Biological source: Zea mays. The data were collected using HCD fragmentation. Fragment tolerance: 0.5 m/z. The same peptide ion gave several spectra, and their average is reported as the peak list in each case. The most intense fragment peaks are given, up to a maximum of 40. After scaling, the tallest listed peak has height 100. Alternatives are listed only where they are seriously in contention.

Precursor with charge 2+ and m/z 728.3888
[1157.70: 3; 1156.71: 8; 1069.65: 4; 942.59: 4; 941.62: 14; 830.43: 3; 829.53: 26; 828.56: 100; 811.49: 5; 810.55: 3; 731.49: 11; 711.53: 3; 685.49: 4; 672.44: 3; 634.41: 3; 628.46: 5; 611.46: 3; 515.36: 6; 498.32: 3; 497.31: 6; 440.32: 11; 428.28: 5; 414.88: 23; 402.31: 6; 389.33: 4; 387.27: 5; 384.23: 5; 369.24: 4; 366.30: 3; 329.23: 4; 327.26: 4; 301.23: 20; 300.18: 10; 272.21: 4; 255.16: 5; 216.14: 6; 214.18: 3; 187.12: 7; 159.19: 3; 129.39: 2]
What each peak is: a2 = 159.19, b2 = 187.12, y2-17 = 255.16, b3 = 300.18, y7^2 = 366.30, b4-18 = 369.24, b4 = 387.27, y8^2 = 414.88, y4 = 440.32, b5-18 = 497.31, b5 = 515.36, b6-17 = 611.46, b6 = 628.46, y6 = 634.41, y7 = 731.49, y8-18 = 810.55, y8-17 = 811.49, y8 = 828.56, y8 13C = 829.53, y9 = 941.62, y9 13C = 942.59, y10 = 1069.65, y11 = 1156.71, y11 13C = 1157.70
Ranked matches:
1. DALSQLPPGHPAPR (almost certain)
Modifications: none
Explained intensity: 78%
Stretches of unproven order: D1-A2, G9-H10, P11-R14